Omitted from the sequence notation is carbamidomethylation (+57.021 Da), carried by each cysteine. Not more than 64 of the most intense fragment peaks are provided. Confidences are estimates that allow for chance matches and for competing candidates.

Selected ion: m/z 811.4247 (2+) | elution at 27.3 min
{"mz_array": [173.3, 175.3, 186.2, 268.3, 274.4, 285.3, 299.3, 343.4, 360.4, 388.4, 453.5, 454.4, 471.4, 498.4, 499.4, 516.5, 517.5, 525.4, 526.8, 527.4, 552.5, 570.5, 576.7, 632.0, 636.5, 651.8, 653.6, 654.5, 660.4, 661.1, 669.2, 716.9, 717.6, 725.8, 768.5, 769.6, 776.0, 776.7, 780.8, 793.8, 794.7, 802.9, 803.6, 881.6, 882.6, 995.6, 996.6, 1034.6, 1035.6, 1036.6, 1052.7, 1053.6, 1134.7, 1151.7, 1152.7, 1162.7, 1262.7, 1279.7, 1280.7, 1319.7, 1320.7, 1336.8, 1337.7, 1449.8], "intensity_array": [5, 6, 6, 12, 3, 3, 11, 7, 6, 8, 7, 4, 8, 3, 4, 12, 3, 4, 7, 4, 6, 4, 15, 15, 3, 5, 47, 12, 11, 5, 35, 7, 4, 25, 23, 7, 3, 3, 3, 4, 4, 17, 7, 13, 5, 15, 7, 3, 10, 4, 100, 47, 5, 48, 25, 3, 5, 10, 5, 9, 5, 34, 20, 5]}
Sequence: ATIGQVGNLDHQNVR (0.99)
Modified residues: none
Formula: C67H112N24O23
Mass error: +1.0 ppm
Matched intensity: 83%
Cleavages seen: 14 of 14
Precursor neutral mass: 1620.835 Da
Assignments:
m/z 173.3: b2
m/z 175.3: y1
m/z 268.3: b3-H2O
m/z 274.4: y2
m/z 343.4: b4
m/z 388.4: y3
m/z 453.5: b5-H2O
m/z 471.4: b5
m/z 499.4: y4-NH3
m/z 516.5: y4
m/z 517.5: y4 isotope
m/z 526.8: y9++
m/z 552.5: b6-H2O
m/z 570.5: b6
m/z 576.7: y10++
m/z 636.5: y5-NH3
m/z 653.6: y5
m/z 654.5: y5 isotope
m/z 669.2: y12++
m/z 725.8: y13++
m/z 768.5: y6
m/z 769.6: y6 isotope
m/z 776.0: y14++
m/z 881.6: y7
m/z 882.6: y7 isotope
m/z 995.6: y8
m/z 996.6: y8 isotope
m/z 1034.6: y9-H2O
m/z 1035.6: y9-NH3
m/z 1036.6: y9-NH3 isotope
m/z 1052.7: y9
m/z 1053.6: y9 isotope
m/z 1134.7: y10-NH3
m/z 1151.7: y10
m/z 1152.7: y10 isotope
m/z 1262.7: y11-NH3
m/z 1279.7: y11
m/z 1280.7: y11 isotope
m/z 1319.7: y12-NH3
m/z 1320.7: y12-NH3 isotope
m/z 1336.8: y12
m/z 1337.7: y12 isotope
m/z 1449.8: y13

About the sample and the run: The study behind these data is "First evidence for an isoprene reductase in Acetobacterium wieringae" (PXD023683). Protein digestion was performed with trypsin. Setup: Orbitrap Fusion Lumos, HCD. MS2 resolution: low (0.5 m/z tolerance).